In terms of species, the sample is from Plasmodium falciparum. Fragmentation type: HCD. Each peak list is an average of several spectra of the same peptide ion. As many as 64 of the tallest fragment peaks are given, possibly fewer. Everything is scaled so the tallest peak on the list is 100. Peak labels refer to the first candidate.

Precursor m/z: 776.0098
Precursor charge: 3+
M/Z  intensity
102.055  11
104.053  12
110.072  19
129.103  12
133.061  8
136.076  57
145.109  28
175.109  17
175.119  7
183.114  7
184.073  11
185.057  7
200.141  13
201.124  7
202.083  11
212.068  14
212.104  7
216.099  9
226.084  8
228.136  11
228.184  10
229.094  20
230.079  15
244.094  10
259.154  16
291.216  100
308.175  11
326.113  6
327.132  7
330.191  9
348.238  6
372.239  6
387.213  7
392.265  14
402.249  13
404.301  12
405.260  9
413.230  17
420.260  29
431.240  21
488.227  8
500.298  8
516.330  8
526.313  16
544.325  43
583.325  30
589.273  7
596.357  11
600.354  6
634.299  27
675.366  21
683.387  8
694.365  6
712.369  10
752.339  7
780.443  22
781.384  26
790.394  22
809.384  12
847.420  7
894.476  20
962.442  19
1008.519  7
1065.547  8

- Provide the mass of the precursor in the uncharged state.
  Result 2325.008 Da; calc: (m/z − 1.00728) × 3.

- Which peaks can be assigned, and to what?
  [(102.055, "E immonium"), (104.053, "M immonium"), (136.076, "Y immonium"), (145.109, "intact tag"), (184.073, "int NS-H2O"), (200.141, "int NL-CO"), (202.083, "int NS"), (228.136, "int NL"), (230.079, "int DN"), (259.154, "b1"), (291.216, "y1"), (330.191, "b2"), (402.249, "y2-H2O"), (413.230, "b3-H2O"), (420.260, "y2"), (431.240, "b3"), (516.330, "a4"), (526.313, "b4-H2O"), (544.325, "b4"), (583.325, "y3"), (675.366, "b5"), (694.365, "y4-H2O"), (712.369, "y4"), (781.384, "y5-H3PO4"), (790.394, "b6"), (847.420, "b7"), (894.476, "y6-H3PO4"), (962.442, "b8"), (1008.519, "y7-H3PO4"), (1065.547, "y8-H3PO4")]

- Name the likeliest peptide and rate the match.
  (itraq4)-NATLMDGDNSGNLS(ph)EYEK(itraq4)
Assignment confidence: 0.99
Lower-ranked matches: -

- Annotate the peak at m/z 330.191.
  mz=330.191; ion=b2; description=the first 2 residues (NA), charge 1+

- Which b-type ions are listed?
  b1, b2, b3, b4, b5, b6, b7 and b8.

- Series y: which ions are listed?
  y1, y2, y3 and y4.